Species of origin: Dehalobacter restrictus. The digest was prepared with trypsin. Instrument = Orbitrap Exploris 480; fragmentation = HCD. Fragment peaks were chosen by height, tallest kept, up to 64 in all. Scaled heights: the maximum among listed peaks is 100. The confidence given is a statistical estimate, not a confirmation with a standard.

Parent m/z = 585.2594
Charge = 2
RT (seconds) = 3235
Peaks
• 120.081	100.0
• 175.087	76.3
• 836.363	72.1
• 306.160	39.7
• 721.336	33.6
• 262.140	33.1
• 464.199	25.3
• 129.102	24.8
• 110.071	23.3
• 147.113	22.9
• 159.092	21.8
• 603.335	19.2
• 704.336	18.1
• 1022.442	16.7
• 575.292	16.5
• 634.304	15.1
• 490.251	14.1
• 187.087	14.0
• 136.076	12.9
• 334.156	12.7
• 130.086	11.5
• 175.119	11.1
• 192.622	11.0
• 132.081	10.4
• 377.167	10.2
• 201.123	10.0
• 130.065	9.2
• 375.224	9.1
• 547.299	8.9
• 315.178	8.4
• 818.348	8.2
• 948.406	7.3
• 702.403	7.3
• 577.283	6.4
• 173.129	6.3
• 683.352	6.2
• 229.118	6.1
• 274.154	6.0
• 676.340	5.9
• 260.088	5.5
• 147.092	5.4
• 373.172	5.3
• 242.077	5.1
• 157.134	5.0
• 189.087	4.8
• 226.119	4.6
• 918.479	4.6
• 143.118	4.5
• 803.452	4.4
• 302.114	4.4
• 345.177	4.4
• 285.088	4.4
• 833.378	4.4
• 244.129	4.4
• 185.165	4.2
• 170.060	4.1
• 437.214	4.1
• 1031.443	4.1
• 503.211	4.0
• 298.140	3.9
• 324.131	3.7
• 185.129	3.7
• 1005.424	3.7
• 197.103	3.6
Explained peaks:
147.113 → y1 +K
262.140 → y2 +D
377.167 → y3 +D
464.199 → y4 +S
577.283 → y5 +L
634.304 → y6 +G
721.336 → y7 +S
836.363 → y8 +D
1022.442 → y9 +W
334.156 → b2 +FW
129.102 → y1-H2O
130.086 → y1-NH3
244.129 → y2-H2O
818.348 → y8-H2O
1005.424 → y9-NH3
503.211 → y9-NH3^2
306.160 → a2
173.129 → internal-LS-CO
201.123 → internal-LS
242.077 → internal-DSG-H2O
260.088 → internal-DSG
302.114 → internal-WD
345.177 → internal-SGLS
373.172 → internal-DSGL
120.081 → imm. F
159.092 → imm. W
Best candidate: FWDSGLSDDK
Probability: 0.99
PTMs: none
Mass error: +0.5 ppm
Intensity explained: 58%
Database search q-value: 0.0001
Protein's organism: Dehalobacter restrictus
Observed mass: 1168.504 Da
Looks chimeric with: GRTPYEEDTVIDLDK (3+, m/z 584.29): b3 315.178, y3 375.224, y4 490.251, b5 575.292, y5 603.335, y6 702.403, b6 704.336, y7 803.452, b7 833.378, y8 918.479, b8 948.406